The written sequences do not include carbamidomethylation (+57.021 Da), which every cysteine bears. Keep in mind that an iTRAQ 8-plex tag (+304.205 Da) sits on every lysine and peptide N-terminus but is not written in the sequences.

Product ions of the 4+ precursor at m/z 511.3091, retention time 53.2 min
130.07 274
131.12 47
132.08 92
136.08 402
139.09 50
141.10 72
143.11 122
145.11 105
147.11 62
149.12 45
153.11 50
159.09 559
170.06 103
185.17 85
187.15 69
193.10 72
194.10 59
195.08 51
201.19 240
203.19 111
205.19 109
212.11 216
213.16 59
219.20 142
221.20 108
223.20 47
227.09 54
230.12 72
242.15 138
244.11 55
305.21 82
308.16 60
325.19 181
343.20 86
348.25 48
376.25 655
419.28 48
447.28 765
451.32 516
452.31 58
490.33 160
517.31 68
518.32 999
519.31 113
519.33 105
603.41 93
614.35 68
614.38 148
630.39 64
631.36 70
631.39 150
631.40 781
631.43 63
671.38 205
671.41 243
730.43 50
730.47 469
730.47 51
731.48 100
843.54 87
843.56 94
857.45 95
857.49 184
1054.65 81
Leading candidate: AAALVLQTIWGYK 99%
Monoisotopic mass: 2041.2186 Da; Error: -5.5 ppm; Intensity explained: 52%; Bond coverage: 10 of 12; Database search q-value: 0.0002; Source protein: Catenin delta 1 (CTNND1, A0ABI8A0H2); Protein's organism: Felis catus; Precursor neutral mass: 2041.207 Da; Residues whose order the peaks leave open: Q7-I9
Peak annotations: [(518.32, "b3"), (631.40, "b4"), (447.28, "b2"), (376.25, "b1"), (159.09, "imm W"), (451.32, "y1"), (671.41, "y3"), (857.49, "y4"), (325.19, "int(LQT-H2O)"), (490.33, "a3"), (614.38, "y2"), (843.56, "b6"), (343.20, "int(LQT)"), (1054.65, "b8-H2O"), (730.47, "b5"), (348.25, "a1")]

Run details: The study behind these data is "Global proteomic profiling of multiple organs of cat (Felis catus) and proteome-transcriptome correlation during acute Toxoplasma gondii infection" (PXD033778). Sampled organism(s): Felis catus. Experimental condition: time: 7 days post-infection. Enzymatic digestion was performed using trypsin. Source instrument: TripleTOF 5600.